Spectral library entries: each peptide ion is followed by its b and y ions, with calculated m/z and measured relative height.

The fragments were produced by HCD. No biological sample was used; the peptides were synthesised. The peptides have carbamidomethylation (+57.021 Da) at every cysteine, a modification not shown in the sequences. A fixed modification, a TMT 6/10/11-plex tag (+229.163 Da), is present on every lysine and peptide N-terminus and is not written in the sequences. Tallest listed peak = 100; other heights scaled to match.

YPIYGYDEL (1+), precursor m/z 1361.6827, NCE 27
(376.171 1) (y3)
(393.234 100) (b1)
(490.286 9) (b2)
(596.256 3) (y5)
(603.370 61) (b3)
(759.320 13) (y6)
(766.434 59) (b4)
(823.455 27) (b5)
(872.404 2) (y7)
(969.456 84) (y8)
(986.518 27) (b6)
(1101.545 57) (b7)
(1230.588 30) (b8)

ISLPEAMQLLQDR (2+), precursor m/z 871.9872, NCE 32
(175.119 64) (y1)
(343.254 73) (b1)
(430.286 82) (b2)
(543.370 91) (b3)
(769.466 18) (b5)
(840.503 18) (b6)
(971.543 9) (b7)
(974.509 18) (y8)
(1099.602 18) (b8)
(1200.604 100) (y10)
(1212.686 9) (b9)
(1313.688 18) (y11)
(1400.720 55) (y12)
(1568.856 18) (b12)

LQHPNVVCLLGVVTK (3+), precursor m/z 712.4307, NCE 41
(304.690 10) (b3²⁺)
(343.254 11) (b1)
(353.216 4) (b4²⁺)
(376.276 27) (y1)
(410.237 100) (b5²⁺)
(459.772 53) (b6²⁺)
(471.313 35) (b2)
(477.323 43) (y2)
(509.306 29) (b7²⁺)
(576.392 33) (y3)
(589.321 17) (b8²⁺)
(608.372 68) (b3)
(609.378 24) (y9²⁺)
(645.863 2) (b9²⁺)
(675.460 9) (y4)
(732.482 36) (y5)
(819.467 5) (b5)
(845.566 13) (y6)
(918.536 4) (b6)
(958.650 3) (y7)
(1017.604 4) (b7)
(1118.681 3) (y8)
(1217.749 1) (y9)

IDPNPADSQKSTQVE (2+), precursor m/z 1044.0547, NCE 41
(343.254 22) (b1)
(458.281 100) (b2)
(555.334 3) (b3)
(669.377 11) (b4)
(762.925 2) (b10²⁺)
(766.430 1) (b5)
(806.441 1) (b11²⁺)
(837.467 1) (b6)
(920.525 4) (y6)
(920.994 2) (b13²⁺)
(952.494 7) (b7)
(1048.584 1) (y7)
(1135.616 4) (y8)
(1250.643 1) (y9)
(1418.732 2) (y11)

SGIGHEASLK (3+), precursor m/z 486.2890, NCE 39
(317.202 2) (b1)
(341.198 42) (b5²⁺)
(374.224 11) (b2)
(376.276 35) (y1)
(405.719 30) (b6²⁺)
(441.238 9) (b7²⁺)
(457.269 1) (y6²⁺)
(484.754 4) (b8²⁺)
(487.308 17) (b3)
(489.360 17) (y2)
(544.329 100) (b4)
(576.392 34) (y3)
(647.429 36) (y4)
(681.388 8) (b5)
(776.472 13) (y5)
(810.431 1) (b6)

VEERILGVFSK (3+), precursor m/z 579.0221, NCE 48
(329.239 77) (b1)
(372.216 56) (b4²⁺)
(376.276 71) (y1)
(428.758 5) (b5²⁺)
(458.281 80) (b2)
(463.308 100) (y2)
(485.300 4) (b6²⁺)
(513.811 12) (b7²⁺)
(563.345 6) (b8²⁺)
(574.871 9) (y8²⁺)
(587.324 51) (b3)
(610.376 72) (y3)
(636.879 5) (b9²⁺)
(639.393 13) (y9²⁺)
(709.445 13) (y4)
(743.425 4) (b4)
(766.466 41) (y5)
(879.550 16) (y6)
(969.593 3) (b6)
(992.634 5) (y7)
(1026.615 5) (b7)
(1125.683 3) (b8)
(1406.820 4) (y10)

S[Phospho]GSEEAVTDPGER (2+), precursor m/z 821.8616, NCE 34
(175.119 8) (y1)
(397.169 3) (b1)
(458.236 100) (y4)
(773.379 7) (y7)
(799.307 2) (b5)
(870.344 1) (b6)
(1185.487 4) (b9)

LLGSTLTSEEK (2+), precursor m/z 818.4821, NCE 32
(343.254 100) (b1)
(376.276 65) (y1)
(456.338 45) (b2)
(505.318 31) (y2)
(513.360 21) (b3)
(600.392 19) (b4)
(634.361 12) (y3)
(701.440 23) (b5)
(721.393 30) (y4)
(814.524 21) (b6)
(822.441 35) (y5)
(915.571 17) (b7)
(935.525 20) (y6)
(1002.603 8) (b8)
(1036.572 15) (y7)
(1123.604 16) (y8)
(1131.646 15) (b9)
(1180.626 52) (y9)
(1260.688 21) (b10)
(1293.710 52) (y10)

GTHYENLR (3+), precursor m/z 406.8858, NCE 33
(175.119 61) (y1)
(263.153 54) (b3²⁺)
(287.192 13) (b1)
(288.203 13) (y2)
(344.684 10) (b4²⁺)
(347.680 3) (y5²⁺)
(388.239 83) (b2)
(402.246 51) (y3)
(409.206 13) (b5²⁺)
(416.209 10) (y6²⁺)
(466.227 18) (b6²⁺)
(466.733 12) (y7²⁺)
(522.769 6) (b7²⁺)
(525.298 84) (b3)
(531.289 98) (y4)
(694.352 100) (y5)
(831.411 2) (y6)

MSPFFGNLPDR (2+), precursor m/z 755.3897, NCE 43
(175.119 100) (y1)
(290.146 3) (y2)
(361.211 53) (b1)
(387.199 36) (y3)
(448.243 54) (b2)
(500.283 11) (y4)
(545.295 2) (b3)
(614.326 4) (y5)
(671.347 10) (y6)
(692.364 41) (b4)
(818.416 10) (y7)
(839.432 9) (b5)
(896.454 17) (b6)
(965.484 10) (y8)
(1010.497 25) (b7)
(1062.537 23) (y9)
(1123.581 3) (b8)
(1149.569 13) (y10)

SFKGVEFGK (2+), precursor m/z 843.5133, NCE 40
(317.202 78) (b1)
(376.276 58) (y1)
(433.297 82) (y2)
(439.779 4) (b4²⁺)
(464.271 46) (b2)
(489.313 6) (b5²⁺)
(553.834 16) (b6²⁺)
(580.366 100) (y3)
(611.882 17) (y7²⁺)
(627.368 4) (b7²⁺)
(655.879 3) (b8²⁺)
(685.416 23) (y8²⁺)
(709.408 76) (y4)
(808.477 21) (y5)
(821.529 92) (b3)
(865.498 97) (y6)
(878.550 97) (b4)
(977.618 65) (b5)
(1106.661 92) (b6)
(1222.756 20) (y7)
(1253.729 27) (b7)
(1310.751 17) (b8)
(1369.824 11) (y8)

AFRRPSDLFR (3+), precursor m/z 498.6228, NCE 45
(175.119 100) (y1)
(301.207 29) (b1)
(302.692 2) (b3²⁺)
(322.187 10) (y2)
(367.695 3) (y6²⁺)
(380.743 3) (b4²⁺)
(435.271 57) (y3)
(445.746 3) (y7²⁺)
(448.276 16) (b2)
(472.785 7) (b6²⁺)
(530.298 14) (b7²⁺)
(550.298 8) (y4)
(604.377 24) (b3)
(637.330 13) (y5)
(734.383 43) (y6)